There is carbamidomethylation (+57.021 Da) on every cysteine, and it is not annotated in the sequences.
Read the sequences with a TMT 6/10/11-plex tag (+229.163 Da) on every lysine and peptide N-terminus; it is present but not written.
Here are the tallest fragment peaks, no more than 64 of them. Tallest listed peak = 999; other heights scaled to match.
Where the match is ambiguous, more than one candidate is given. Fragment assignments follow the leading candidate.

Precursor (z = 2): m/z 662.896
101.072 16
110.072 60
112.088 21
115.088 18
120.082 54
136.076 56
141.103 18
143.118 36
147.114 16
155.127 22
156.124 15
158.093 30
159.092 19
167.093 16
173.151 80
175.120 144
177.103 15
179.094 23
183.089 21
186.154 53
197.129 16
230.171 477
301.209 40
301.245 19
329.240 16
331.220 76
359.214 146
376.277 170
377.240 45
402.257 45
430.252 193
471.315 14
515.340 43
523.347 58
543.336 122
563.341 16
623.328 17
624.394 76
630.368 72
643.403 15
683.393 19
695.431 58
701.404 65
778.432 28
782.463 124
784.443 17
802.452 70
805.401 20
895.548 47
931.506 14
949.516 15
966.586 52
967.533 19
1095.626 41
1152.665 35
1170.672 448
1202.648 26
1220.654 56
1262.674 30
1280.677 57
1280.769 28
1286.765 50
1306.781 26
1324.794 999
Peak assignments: imm(F) 120.082 | whole tag 230.171 | a1 331.220 | b1 359.214 | y1 376.277 | a2 402.257 | b2 430.252 | a3 515.340 | y2 523.347 | b3 543.336 | y3 624.394 | b4 630.368 | b5-H2O 683.393 | y4 695.431 | b5 701.404 | y5 782.463 | b6-H2O 784.443 | b6 802.452 | y6 895.548 | b7-H2O 931.506 | b7 949.516 | y7 966.586 | prec 1324.794
Candidates, best first: {"EAISATFK": "99%"}
Modifications: only the fixed ones
Calculated mass: 1323.7804 Da
Bond coverage: 7 of 7
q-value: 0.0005

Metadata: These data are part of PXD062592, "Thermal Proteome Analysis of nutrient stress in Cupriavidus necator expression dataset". The biological source of the sample is Cupriavidus necator H16. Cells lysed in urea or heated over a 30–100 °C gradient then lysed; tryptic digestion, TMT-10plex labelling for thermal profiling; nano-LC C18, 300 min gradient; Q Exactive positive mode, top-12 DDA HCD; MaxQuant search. Sample conditions: strain: H16; material: cells. The digestion used trypsin. Instrument used: Q Exactive. Fragments with a clear isotope pattern were recalculated as singly charged ions.